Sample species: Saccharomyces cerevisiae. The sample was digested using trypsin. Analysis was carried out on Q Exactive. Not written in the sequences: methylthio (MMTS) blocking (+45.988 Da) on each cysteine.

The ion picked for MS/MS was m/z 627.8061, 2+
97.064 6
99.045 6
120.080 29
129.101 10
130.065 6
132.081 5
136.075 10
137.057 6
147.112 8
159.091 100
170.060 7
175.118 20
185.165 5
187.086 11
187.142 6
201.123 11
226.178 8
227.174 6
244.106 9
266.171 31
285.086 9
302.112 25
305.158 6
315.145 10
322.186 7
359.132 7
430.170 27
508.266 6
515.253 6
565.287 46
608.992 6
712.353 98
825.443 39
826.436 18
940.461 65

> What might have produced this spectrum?
- AGWDIFGWFR - 0.99

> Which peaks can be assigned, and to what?
120.080 is immonium F, 159.091 is immonium W, 175.118 is y1, 244.106 is GW internal, 302.112 is WD internal, 305.158 is y2-NH3, 315.145 is b3, 322.186 is y2, 359.132 is GWD internal, 430.170 is b4, 508.266 is y3, 565.287 is y4, 712.353 is y5, 825.443 is y6, 940.461 is y7

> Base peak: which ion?
m/z 159.091: immonium W, the immonium ion of tryptophan.

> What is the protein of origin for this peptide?
Small COPII coat GTPase SAR1 (SAR1, P20606), residues 2 to 11.

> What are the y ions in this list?
y1, y2, y3, y4, y5, y6 and y7.